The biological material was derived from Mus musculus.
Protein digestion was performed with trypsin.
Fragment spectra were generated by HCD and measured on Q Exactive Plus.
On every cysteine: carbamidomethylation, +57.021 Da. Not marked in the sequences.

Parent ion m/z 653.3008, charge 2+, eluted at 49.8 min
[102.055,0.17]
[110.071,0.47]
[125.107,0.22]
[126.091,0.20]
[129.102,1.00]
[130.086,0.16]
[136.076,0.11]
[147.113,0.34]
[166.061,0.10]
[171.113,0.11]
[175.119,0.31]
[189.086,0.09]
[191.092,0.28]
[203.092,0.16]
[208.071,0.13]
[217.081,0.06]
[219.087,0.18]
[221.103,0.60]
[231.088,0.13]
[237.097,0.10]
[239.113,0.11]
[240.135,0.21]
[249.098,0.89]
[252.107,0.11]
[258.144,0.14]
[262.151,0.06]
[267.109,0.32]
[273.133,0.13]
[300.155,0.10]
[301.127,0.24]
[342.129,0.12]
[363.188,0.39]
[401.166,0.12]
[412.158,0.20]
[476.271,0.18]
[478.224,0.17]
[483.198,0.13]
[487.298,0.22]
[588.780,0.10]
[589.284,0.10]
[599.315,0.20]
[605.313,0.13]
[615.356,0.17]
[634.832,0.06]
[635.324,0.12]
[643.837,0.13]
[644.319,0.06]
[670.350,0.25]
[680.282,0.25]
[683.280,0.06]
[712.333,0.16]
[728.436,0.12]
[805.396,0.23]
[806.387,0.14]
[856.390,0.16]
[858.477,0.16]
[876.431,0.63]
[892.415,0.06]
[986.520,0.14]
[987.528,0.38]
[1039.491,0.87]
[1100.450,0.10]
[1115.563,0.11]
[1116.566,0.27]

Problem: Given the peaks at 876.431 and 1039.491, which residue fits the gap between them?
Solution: The observed gap, 163.060, agrees with the residue mass of tyrosine (Y), 163.063.

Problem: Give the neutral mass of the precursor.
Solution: By the relation M = (m/z − 1.00728) × 2, M is 1304.587 Da.

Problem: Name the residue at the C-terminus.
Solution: Lysine, symbol K.

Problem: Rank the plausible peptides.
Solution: [+42.0106]-SHYAAEEISEK (strong, 90%)

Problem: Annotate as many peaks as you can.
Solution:
102.06,a1
110.07,immonium H
129.10,y1-18
130.09,y1-17
136.08,immonium Y
147.11,y1
189.09,int. SE-28
217.08,int. SE
239.11,a2
249.10,b2-18
258.14,y2-18
267.11,b2
273.13,int. HY-28
301.13,int. HY
363.19,y3
401.17,int. AAEE
412.16,b3-18
476.27,y4
483.20,b4-18
588.78,y10^2
589.28,y10^2+i
605.31,y5
683.28,b6-18
805.40,y7
876.43,y8
1039.49,y9